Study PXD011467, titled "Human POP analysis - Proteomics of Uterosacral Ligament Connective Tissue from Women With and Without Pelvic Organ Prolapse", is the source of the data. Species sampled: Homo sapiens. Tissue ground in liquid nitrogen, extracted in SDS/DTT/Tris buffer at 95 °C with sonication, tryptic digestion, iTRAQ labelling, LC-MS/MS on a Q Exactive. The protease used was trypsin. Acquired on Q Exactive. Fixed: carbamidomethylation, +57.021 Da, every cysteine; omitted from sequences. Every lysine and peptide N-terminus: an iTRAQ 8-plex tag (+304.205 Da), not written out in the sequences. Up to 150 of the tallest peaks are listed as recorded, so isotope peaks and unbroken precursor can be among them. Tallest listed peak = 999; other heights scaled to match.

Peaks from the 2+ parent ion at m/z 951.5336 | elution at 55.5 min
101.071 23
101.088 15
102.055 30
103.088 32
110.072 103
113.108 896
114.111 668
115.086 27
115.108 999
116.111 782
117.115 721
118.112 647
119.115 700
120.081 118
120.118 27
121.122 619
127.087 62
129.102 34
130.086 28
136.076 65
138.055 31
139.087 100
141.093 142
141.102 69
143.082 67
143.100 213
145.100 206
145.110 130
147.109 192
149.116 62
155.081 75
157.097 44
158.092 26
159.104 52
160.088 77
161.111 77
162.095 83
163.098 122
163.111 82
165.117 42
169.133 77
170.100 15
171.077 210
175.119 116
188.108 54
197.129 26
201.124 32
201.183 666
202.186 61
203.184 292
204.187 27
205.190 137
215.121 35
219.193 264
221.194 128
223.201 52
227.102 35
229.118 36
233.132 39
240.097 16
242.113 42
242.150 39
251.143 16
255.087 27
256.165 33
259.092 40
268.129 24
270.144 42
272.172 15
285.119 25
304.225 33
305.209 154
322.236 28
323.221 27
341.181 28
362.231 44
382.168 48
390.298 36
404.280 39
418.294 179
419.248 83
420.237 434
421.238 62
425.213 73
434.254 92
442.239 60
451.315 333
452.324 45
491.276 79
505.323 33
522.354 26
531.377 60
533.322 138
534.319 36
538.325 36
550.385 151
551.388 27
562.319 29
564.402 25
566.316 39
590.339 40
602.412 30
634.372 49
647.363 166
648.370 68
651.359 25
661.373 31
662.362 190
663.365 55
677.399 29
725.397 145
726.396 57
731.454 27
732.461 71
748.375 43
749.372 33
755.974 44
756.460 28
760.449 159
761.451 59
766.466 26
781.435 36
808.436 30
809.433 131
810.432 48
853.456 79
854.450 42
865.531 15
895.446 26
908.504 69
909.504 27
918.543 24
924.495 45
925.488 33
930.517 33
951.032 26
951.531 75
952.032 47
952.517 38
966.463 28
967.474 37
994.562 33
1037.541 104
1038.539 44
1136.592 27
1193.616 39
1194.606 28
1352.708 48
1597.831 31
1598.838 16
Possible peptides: {"DLQ(+0.98)FVEVTDVK": 0.98}
Mods: deamidation on Q3
Elemental formula: C72[13C]14H140N18[15N]2O27
Calculated mass: 1901.0607 Da
Error: -4.2 ppm
Matched intensity: 52%
Cleavages seen: 9 of 10
Protein: Fibronectin (FN1, P02751)
Location: 912-922
Neutral mass: 1901.053 Da
Annotation:
mz,ion
102.055,imm E
113.108,reporter ion
114.111,reporter ion
115.108,reporter ion
116.111,reporter ion
117.115,reporter ion
118.112,reporter ion
119.115,reporter ion
120.118,reporter ion
121.122,reporter ion
305.209,cleaved tag
420.237,b(1)
421.238,b(1) isotope
451.315,y(1)
505.323,a(2)
533.322,b(2)
538.325,y(7)-H2O^2
550.385,y(2)
551.388,y(2) isotope
634.372,a(3)
662.362,b(3)
663.365,b(3) isotope
766.466,y(4)
781.435,a(4)
809.433,b(4)
810.432,b(4) isotope
865.531,y(5)
908.504,b(5)
909.504,b(5) isotope
951.531,p^2
952.032,p^2 isotope
994.562,y(6)
1037.541,b(6)
1038.539,b(6) isotope